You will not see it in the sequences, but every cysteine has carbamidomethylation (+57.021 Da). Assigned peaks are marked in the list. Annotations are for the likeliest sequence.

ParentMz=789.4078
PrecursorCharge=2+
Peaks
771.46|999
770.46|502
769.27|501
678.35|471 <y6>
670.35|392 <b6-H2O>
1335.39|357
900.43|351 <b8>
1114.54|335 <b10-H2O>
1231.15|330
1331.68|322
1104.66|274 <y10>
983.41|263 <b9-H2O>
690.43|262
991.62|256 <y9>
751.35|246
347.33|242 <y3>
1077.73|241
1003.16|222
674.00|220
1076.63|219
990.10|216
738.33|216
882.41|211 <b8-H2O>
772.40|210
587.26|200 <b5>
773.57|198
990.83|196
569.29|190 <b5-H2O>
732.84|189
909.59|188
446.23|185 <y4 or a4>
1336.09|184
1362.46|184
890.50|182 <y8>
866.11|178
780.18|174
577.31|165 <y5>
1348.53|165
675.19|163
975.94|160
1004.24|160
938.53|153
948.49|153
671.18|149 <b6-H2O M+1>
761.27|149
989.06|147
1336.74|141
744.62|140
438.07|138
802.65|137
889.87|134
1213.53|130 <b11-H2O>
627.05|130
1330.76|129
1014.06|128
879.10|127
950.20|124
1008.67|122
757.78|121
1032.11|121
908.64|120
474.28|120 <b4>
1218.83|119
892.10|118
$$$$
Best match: NTEELTVLTMVAEK
Probability correct: 0.99
Molecular formula: C67H116N16O25S; Protein match: Anaphase-promoting complex subunit 1 (OsJ_18189, B9FP30); Order not shown by the fragments: N1-E4, V7-L8, M10-V11, A12-K14

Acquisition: The sample was sourced from Oryza sativa. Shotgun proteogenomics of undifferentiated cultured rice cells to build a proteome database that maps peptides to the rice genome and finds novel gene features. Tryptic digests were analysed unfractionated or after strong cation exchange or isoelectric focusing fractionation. Conditions of this sample: material: undifferentiated cultured cells; extract: tryptic digest. The proteins had been digested by trypsin. The peptides were measured on LTQ Orbitrap. Fragment m/z values are accurate only to about 0.5.